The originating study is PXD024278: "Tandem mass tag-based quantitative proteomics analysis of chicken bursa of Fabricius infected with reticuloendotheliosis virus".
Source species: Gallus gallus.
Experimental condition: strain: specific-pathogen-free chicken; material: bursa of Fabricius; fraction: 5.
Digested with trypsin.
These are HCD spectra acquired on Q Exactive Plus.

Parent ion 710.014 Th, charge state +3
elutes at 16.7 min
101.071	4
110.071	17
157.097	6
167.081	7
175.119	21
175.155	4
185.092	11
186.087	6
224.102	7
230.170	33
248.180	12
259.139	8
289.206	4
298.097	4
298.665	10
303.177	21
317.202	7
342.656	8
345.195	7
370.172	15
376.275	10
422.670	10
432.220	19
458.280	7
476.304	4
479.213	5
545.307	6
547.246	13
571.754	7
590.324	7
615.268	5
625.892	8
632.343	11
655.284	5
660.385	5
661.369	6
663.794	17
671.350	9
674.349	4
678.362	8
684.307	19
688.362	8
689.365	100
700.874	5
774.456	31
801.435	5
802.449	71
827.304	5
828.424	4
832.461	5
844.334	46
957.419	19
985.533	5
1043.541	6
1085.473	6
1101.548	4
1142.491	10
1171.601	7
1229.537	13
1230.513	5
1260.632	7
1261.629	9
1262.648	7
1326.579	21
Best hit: [+229.1629]-DLSSGLPSGQIC[+57.0215]HDEQR, confident, 99%
Modifications: a TMT 6/10/11-plex tag on the N-terminus and carbamidomethylation on C12
Chemical formula: C84[13C]4H143N26[15N]O32S
Calculated monoisotopic mass: 2127.0218 Da
Share of listed intensity explained: 80%
Bonds covered: 16 of 16
Source protein: NCK interacting protein with SH3 domain (NCKIPSD, E1C7M3)
Protein positions: 402-418
Organism: Gallus gallus
Stretches of unproven order: none
Ions assigned: y1 at 175.119; y2 at 303.177; y3 at 432.220; y4 at 547.246; y5 at 684.307; y5^2 at 342.656; y6 at 844.334; y6^2 at 422.670; y7 at 957.419; y7^2 at 479.213; y8 at 1085.473; y9 at 1142.491; y9^2 at 571.754; y10 at 1229.537; y10^2 at 615.268; y11 at 1326.579; y11^2 at 663.794; b1 at 345.195; b2 at 458.280; b3 at 545.307; b4 at 632.343; b5 at 689.365; b6 at 802.449; b10 at 1171.601; y6-NH3 at 827.304; y11-NH3^2 at 655.284; b5-H2O at 671.350; a1 at 317.202; a5 at 661.369; a6 at 774.456; internal-PS-CO at 157.097; internal-PS-H2O at 167.081; internal-PS at 185.092; internal-GQ at 186.087; internal-C[+57.0215]H at 298.097; internal-PSGQ at 370.172; imm(Q) at 101.071; imm(H) at 110.071; intact tag at 230.170